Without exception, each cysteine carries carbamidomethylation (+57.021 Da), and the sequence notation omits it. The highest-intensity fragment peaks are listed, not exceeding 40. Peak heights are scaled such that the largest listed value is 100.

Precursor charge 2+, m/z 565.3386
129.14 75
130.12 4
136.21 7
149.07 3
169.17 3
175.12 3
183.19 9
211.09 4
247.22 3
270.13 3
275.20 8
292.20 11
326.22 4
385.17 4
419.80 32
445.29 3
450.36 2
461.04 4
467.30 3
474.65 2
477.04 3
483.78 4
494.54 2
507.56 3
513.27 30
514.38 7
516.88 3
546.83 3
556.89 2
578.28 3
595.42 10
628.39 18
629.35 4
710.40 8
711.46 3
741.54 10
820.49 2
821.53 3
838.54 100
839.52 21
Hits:
1. YKPLDLRPK (probable)
Calculated mass: 1128.6655 Da
Precursor mass error: -2.5 ppm
Share of listed intensity explained: 75%
Bond coverage: 4 of 8
Measured neutral mass: 1128.663 Da
Residues whose order the peaks leave open: Y1-K2, L6-K9
Peak identities: y4 at 513.27, y5 +D at 628.39, y6 +L at 741.54, y7 +P at 838.54, y7^2 at 419.80, b2 +YK at 292.20, y1-18 at 129.14, y7-18 at 820.49, y7-17 at 821.53, b2-17 at 275.20, y4 isotope at 514.38, y5 isotope at 629.35, y7 isotope at 839.52

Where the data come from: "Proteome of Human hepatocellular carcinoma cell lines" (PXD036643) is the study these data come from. Derived from Homo sapiens. Sample details: run type: fraction series; strain: HCCLM3; material: cultured cells; health: hepatocellular carcinoma; medium: DMEM with 10% fetal bovine serum; extract: whole-cell lysate tryptic peptides, high-pH reversed-phase fractionated; fraction: 6. The digest was prepared with trypsin. Mass spectrometer: Q Exactive HF. Fragmentation method: HCD. MS2 resolution: low (0.5 m/z tolerance).